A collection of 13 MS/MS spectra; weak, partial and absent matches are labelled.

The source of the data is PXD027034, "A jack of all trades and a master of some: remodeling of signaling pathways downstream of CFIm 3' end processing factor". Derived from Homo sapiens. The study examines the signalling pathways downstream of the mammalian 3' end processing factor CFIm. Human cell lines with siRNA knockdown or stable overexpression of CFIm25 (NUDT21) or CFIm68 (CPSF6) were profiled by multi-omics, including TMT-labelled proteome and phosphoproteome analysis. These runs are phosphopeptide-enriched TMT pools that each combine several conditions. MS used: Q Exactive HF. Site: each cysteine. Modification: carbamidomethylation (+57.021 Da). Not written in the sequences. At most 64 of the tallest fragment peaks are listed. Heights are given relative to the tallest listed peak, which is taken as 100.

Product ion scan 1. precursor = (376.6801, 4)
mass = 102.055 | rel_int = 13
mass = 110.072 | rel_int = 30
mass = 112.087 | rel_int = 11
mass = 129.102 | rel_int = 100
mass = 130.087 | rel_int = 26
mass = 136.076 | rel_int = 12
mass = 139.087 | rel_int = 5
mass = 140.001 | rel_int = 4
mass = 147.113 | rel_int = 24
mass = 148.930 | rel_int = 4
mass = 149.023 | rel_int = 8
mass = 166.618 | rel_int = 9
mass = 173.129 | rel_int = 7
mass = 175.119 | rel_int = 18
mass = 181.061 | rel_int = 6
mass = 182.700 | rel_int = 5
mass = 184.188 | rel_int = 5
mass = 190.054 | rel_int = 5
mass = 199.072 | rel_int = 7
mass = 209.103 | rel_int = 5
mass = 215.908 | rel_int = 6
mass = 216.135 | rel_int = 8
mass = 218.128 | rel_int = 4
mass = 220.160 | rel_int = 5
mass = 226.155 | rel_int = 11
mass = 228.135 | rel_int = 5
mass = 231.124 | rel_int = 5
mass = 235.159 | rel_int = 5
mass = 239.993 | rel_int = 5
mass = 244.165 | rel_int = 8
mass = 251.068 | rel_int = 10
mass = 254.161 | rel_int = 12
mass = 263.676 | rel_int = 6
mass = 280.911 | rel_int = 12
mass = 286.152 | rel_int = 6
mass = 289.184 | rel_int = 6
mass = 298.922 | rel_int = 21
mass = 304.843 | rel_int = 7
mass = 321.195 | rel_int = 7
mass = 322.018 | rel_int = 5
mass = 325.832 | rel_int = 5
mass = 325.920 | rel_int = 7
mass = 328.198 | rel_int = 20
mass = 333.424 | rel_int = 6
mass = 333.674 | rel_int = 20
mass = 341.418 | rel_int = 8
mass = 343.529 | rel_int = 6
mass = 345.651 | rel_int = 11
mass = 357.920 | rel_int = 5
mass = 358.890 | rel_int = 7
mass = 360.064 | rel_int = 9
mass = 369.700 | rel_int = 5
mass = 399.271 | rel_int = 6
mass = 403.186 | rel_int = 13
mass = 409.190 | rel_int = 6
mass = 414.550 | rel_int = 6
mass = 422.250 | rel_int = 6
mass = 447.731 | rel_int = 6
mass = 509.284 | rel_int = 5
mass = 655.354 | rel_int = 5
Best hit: unassigned
Precursor neutral mass: 1502.691 Da

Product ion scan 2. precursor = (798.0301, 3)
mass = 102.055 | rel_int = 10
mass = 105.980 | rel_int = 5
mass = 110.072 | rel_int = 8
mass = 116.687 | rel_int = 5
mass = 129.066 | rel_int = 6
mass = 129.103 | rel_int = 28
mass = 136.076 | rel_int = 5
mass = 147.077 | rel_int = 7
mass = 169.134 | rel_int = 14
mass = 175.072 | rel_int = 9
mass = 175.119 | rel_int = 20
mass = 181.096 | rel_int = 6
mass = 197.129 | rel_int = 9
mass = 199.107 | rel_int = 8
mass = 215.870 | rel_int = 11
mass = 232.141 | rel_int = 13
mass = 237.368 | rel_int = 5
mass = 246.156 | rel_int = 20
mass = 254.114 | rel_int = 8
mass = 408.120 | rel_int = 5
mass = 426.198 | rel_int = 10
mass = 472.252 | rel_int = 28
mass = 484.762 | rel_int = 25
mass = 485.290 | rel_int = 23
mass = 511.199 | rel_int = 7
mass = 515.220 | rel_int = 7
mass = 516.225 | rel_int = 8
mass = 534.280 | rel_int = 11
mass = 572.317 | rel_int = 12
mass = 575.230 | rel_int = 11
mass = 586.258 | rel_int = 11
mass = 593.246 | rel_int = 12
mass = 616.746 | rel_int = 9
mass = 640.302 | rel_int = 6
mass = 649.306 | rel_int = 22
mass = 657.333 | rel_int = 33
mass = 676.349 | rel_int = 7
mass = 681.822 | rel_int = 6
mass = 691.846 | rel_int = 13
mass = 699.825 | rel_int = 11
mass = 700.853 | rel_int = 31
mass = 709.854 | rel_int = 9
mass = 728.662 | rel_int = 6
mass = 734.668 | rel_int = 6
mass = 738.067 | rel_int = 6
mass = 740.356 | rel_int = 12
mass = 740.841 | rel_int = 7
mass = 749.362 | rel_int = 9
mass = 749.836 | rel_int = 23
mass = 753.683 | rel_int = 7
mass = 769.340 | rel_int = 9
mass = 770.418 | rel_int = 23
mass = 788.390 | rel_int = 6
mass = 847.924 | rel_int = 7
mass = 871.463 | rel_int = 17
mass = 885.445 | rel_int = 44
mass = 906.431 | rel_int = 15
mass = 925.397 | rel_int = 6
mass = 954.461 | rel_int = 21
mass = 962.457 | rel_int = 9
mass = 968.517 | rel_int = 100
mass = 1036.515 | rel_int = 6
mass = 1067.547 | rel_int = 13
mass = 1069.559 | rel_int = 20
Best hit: unassigned
Precursor neutral mass: 2391.068 Da

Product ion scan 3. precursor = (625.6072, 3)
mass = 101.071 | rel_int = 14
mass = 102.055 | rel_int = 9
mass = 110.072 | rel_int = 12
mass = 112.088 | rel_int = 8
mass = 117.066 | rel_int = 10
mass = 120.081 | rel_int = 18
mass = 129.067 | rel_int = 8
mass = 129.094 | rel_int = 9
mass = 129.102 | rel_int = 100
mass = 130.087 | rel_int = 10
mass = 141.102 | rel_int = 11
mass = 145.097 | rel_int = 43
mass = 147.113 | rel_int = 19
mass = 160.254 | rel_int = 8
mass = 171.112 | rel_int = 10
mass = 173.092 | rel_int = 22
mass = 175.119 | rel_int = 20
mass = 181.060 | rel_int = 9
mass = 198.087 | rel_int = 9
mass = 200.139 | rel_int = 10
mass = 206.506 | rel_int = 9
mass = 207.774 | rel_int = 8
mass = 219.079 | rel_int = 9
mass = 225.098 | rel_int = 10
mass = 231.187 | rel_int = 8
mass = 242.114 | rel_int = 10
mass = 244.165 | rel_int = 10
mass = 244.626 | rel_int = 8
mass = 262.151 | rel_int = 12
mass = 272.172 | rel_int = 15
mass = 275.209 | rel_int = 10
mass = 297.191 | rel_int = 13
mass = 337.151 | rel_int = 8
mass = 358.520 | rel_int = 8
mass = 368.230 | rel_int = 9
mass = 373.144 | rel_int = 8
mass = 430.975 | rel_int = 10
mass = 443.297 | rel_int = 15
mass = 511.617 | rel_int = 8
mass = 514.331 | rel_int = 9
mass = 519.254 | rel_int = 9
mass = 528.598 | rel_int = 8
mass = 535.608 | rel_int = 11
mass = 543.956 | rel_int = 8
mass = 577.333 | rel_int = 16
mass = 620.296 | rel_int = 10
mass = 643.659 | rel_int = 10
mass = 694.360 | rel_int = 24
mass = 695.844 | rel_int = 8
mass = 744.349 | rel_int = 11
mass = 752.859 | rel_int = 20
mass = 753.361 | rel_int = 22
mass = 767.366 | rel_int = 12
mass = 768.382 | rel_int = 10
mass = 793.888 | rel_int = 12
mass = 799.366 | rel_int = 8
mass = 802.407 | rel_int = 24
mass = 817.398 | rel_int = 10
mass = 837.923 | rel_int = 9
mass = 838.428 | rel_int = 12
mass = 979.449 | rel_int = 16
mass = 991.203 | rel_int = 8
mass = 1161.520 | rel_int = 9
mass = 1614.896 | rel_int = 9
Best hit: GSQNSRVS[Phospho]PDFTQESR
Confidence: 90%
Close rivals: GSQNS[Phospho]RVSPDFTQESR 10%
The doubt is over which residue is modified.
Taxon: Homo sapiens | Precursor neutral mass: 1873.800 Da
Peak assignments, assuming the first: 753.361 = y13-H3PO4²⁺ M+1, 175.119 = y1, 752.859 = y13-H3PO4²⁺, 120.081 = Imm-F, 979.449 = y8, 101.071 = Imm-Q, 767.366 = y6, 262.151 = y2, 620.296 = y5, 117.066 = a2, 102.055 = Imm-E, 519.254 = y4, 695.844 = y12-H3PO4²⁺, 112.088 = Imm-R-NH3

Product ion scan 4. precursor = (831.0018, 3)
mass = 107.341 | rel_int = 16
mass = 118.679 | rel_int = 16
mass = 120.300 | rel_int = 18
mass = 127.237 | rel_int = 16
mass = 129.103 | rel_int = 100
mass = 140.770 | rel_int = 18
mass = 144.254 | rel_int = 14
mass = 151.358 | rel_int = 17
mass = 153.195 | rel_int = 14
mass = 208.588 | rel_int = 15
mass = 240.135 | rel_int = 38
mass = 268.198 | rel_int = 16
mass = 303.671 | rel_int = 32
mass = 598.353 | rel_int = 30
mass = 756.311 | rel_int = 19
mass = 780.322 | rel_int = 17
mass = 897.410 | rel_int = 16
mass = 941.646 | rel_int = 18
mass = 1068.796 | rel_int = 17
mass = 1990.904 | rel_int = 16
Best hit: no confident match
Precursor neutral mass: 2489.984 Da

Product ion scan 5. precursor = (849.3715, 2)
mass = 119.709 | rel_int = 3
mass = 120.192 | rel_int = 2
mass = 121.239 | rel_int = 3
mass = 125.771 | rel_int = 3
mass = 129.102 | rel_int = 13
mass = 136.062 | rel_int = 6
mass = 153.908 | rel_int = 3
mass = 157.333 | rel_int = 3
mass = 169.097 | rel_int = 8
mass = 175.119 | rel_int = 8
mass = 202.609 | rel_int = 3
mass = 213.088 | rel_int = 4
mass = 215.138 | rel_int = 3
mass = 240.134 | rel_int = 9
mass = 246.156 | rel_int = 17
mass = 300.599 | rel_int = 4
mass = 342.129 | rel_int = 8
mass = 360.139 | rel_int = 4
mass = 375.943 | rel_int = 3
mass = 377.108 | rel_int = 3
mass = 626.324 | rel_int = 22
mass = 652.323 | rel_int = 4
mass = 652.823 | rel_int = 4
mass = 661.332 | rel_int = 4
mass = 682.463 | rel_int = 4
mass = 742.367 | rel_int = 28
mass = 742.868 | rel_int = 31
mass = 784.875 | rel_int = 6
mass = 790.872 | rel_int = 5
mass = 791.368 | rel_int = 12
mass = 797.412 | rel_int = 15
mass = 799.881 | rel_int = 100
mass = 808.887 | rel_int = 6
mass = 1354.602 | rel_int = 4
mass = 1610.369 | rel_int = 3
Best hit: no peptide assigned
Precursor neutral mass: 1696.728 Da

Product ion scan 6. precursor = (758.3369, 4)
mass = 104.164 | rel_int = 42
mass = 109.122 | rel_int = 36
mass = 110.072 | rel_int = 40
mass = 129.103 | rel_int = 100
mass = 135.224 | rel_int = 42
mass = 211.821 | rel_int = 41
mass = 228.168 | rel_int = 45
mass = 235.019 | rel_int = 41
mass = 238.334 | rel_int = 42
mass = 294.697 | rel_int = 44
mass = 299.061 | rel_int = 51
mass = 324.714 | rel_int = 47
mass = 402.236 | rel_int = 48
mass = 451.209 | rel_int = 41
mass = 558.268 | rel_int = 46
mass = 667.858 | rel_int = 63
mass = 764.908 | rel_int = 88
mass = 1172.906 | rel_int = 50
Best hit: no confident match
Precursor neutral mass: 3029.318 Da

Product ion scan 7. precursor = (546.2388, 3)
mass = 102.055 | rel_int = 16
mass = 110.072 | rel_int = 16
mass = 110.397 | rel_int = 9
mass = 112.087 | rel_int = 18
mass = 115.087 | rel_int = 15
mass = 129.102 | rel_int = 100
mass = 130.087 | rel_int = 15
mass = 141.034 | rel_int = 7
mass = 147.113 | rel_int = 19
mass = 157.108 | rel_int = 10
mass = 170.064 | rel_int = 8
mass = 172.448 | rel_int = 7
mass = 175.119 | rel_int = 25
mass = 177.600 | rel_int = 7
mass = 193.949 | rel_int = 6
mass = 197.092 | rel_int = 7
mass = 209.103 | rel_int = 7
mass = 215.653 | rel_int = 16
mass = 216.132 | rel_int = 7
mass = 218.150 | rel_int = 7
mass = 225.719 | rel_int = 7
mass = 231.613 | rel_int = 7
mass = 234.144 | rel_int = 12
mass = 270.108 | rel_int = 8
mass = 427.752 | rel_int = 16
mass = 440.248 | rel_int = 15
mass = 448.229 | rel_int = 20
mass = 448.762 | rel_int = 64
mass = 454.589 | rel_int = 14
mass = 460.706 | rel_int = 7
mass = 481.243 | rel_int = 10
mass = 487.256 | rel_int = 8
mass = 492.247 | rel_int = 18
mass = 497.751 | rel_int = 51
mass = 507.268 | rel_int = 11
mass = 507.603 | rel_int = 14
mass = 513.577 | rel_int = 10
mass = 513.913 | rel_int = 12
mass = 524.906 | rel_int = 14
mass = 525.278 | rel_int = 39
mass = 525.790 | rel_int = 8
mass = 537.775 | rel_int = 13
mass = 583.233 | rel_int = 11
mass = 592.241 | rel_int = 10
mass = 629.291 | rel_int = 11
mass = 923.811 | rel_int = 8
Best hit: no peptide assigned
Precursor neutral mass: 1635.695 Da

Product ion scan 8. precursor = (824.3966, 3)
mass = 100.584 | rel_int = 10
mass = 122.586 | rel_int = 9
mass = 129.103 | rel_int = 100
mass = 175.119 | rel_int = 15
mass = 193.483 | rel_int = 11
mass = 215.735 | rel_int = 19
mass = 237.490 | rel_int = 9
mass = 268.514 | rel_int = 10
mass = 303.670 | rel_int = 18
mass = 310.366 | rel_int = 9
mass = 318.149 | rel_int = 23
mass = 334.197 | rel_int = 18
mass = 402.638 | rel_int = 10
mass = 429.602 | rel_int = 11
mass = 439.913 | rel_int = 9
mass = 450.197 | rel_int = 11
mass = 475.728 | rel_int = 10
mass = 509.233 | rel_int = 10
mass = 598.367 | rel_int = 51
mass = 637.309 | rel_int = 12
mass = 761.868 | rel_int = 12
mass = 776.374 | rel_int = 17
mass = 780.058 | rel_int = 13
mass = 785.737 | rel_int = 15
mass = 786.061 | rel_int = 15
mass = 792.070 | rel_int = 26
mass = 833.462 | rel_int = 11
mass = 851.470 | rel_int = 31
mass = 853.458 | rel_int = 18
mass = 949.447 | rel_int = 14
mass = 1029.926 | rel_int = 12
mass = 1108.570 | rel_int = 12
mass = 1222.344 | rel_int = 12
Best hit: no reliable match
Precursor neutral mass: 2470.168 Da

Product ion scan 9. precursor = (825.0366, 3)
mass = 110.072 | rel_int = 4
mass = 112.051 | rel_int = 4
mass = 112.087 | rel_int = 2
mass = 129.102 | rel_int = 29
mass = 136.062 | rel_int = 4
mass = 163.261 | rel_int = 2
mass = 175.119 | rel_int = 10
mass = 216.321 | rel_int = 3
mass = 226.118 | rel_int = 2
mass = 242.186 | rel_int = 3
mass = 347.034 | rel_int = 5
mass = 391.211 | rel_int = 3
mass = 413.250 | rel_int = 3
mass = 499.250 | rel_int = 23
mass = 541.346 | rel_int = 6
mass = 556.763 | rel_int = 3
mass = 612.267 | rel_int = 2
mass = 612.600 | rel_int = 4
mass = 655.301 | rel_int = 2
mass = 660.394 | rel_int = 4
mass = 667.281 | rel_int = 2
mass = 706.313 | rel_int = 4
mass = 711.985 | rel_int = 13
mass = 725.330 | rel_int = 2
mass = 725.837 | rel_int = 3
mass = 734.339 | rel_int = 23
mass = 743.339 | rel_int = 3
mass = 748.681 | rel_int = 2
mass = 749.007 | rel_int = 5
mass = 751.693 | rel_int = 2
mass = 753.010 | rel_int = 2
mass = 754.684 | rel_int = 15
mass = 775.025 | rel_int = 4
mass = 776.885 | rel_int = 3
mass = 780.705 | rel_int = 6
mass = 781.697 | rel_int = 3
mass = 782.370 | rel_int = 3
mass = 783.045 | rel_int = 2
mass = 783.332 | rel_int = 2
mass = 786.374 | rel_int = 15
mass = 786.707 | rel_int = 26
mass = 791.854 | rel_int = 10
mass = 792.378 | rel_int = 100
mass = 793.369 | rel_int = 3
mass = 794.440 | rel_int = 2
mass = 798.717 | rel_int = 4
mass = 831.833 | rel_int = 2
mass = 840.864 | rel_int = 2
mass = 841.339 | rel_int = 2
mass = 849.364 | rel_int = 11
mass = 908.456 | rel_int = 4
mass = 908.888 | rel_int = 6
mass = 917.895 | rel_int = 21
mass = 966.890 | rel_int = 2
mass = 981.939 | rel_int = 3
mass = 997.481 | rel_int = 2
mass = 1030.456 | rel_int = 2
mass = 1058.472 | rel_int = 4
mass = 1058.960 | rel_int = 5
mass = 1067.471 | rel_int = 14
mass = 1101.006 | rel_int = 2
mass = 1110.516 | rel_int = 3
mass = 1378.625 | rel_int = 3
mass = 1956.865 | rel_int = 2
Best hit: LKGNKHDDGTQS[Phospho]DSENAGAHRR
Confidence: 80%
Close rivals: LKGNKHDDGT[Phospho]QSDSENAGAHRR 15%
The doubt is over which residue is modified.
Taxon: Homo sapiens | Precursor neutral mass: 2472.088 Da
Peak assignments, assuming the first: 792.378 = parent-H3PO4³⁺, 499.250 = y9²⁺, 734.339 = y14-H3PO4²⁺, 917.895 = y17-H3PO4²⁺, 1067.471 = y20-H3PO4²⁺, 849.364 = y16-H3PO4²⁺, 175.119 = y1, 791.854 = y15-H3PO4²⁺, 541.346 = b5, 660.394 = b6-H2O, 908.456 = b8, 110.072 = Imm-H, 391.211 = y7²⁺, 242.186 = b2, 981.939 = y18-H3PO4²⁺, 556.763 = y10²⁺, 1378.625 = b13-H3PO4, 413.250 = b4, 831.833 = y15-H2O²⁺, 783.332 = y14²⁺, 112.087 = Imm-R-NH3, 966.890 = y17²⁺, 655.301 = y12-H3PO4²⁺, 1101.006 = b21-H3PO4²⁺, 997.481 = y9

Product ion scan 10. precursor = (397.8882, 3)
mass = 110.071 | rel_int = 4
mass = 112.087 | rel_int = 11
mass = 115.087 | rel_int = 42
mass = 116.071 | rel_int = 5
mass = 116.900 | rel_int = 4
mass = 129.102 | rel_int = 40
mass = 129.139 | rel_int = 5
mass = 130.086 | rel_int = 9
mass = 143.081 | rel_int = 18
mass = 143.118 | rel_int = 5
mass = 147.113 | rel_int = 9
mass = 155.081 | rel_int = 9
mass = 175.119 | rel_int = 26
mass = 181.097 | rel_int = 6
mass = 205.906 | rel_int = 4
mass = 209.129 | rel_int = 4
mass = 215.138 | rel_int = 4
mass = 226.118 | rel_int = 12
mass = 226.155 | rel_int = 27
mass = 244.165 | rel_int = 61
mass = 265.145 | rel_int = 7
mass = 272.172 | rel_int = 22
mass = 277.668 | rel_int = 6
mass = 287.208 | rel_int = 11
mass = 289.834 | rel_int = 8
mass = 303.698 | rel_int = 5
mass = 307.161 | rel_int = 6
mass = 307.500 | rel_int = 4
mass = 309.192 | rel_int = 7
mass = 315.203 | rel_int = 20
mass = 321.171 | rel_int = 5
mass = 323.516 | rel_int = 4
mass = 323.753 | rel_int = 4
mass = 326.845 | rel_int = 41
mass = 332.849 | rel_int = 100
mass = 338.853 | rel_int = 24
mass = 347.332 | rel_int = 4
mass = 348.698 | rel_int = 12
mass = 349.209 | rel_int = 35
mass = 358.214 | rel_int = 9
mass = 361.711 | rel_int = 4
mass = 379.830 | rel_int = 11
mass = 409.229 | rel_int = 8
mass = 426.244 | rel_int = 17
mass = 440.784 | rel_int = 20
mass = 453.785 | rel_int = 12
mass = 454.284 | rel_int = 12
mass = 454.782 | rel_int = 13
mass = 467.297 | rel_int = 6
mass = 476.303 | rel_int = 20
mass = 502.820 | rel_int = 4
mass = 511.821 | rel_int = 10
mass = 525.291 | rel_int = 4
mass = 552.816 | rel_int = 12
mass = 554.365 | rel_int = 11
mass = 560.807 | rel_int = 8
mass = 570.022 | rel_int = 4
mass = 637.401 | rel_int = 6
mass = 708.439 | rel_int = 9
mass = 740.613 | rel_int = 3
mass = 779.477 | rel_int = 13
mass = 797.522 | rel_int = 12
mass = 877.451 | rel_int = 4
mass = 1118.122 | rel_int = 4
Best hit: AAAT[Phospho]PKKTVPK
Confidence: 85%
Close rivals: AAATPKKT[Phospho]VPK 15%
The doubt is over which residue is modified.
Taxon: Homo sapiens | Precursor neutral mass: 1190.643 Da
Peak assignments, assuming the first: 244.165 = y2, 115.087 = a2, 326.845 = y8³⁺, 129.102 = y1-H2O, 226.155 = y2-H2O, 476.303 = y9-H3PO4²⁺, 440.784 = y8-H3PO4²⁺, 143.081 = b2, 797.522 = y7, 554.365 = y5-H2O, 511.821 = y10-H3PO4²⁺, 130.086 = y1-NH3, 147.113 = y1, 560.807 = y10²⁺, 525.291 = y9²⁺

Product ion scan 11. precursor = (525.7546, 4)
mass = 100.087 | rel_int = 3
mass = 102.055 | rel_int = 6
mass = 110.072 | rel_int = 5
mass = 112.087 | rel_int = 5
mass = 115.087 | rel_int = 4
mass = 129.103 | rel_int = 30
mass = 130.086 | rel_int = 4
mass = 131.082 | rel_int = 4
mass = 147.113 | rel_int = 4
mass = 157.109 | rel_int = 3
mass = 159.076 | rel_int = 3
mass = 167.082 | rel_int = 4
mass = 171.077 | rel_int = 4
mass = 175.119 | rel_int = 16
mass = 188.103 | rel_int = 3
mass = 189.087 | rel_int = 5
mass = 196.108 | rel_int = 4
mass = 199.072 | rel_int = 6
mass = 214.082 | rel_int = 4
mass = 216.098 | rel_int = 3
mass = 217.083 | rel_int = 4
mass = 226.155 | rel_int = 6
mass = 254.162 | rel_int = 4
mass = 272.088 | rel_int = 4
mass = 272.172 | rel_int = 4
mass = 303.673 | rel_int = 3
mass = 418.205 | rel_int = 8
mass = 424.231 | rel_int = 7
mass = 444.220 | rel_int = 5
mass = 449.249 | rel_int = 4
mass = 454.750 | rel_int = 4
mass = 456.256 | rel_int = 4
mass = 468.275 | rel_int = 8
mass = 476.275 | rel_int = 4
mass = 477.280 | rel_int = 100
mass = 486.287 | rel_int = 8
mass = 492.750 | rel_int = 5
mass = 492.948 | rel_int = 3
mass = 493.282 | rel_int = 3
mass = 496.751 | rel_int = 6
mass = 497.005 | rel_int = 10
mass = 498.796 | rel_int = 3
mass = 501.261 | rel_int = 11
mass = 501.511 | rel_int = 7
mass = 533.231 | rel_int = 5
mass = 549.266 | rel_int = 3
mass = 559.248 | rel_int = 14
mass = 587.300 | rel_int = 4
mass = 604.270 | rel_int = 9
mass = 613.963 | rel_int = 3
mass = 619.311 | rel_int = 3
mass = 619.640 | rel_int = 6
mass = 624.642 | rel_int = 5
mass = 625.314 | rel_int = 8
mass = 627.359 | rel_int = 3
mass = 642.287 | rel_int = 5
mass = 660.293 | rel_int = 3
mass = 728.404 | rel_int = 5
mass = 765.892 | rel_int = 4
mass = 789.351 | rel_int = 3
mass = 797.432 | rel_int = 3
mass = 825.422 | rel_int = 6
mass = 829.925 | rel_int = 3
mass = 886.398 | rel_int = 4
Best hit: unknown
Precursor neutral mass: 2098.989 Da

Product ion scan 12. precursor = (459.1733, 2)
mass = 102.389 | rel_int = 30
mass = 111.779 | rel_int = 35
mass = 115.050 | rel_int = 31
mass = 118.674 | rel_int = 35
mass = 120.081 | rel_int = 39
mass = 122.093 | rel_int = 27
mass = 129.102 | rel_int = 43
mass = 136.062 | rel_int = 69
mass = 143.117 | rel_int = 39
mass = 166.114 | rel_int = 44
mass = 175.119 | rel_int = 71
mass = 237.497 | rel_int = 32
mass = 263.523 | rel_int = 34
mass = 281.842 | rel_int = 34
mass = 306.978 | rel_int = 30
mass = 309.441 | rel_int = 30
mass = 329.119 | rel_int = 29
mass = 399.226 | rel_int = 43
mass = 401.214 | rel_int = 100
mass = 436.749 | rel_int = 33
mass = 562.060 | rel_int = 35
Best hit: unidentified
Precursor neutral mass: 916.332 Da

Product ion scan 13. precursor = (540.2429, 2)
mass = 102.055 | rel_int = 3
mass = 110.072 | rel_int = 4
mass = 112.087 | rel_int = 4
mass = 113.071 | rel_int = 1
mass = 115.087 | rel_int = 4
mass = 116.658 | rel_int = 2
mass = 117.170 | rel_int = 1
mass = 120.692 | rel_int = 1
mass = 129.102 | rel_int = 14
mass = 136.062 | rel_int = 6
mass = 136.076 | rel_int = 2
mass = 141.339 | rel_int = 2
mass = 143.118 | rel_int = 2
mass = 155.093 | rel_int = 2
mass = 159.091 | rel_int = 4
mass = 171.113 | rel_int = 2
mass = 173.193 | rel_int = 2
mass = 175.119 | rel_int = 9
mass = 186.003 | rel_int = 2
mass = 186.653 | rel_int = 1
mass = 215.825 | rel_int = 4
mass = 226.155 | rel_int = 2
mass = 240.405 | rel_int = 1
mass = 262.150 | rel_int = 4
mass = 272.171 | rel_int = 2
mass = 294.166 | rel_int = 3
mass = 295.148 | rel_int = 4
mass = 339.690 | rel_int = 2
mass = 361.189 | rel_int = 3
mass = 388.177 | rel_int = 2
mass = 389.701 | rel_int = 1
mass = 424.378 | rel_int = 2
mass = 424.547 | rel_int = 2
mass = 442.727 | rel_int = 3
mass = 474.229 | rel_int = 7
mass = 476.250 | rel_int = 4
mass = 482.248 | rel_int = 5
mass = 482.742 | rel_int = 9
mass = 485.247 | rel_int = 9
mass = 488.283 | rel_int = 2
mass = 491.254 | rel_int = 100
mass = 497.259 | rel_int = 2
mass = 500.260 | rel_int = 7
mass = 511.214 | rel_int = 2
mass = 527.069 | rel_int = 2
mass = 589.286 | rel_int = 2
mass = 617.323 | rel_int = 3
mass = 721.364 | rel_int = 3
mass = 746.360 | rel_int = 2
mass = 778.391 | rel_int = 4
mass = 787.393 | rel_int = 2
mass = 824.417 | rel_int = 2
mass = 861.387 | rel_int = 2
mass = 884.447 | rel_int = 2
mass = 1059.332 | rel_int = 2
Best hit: no confident match
Precursor neutral mass: 1078.471 Da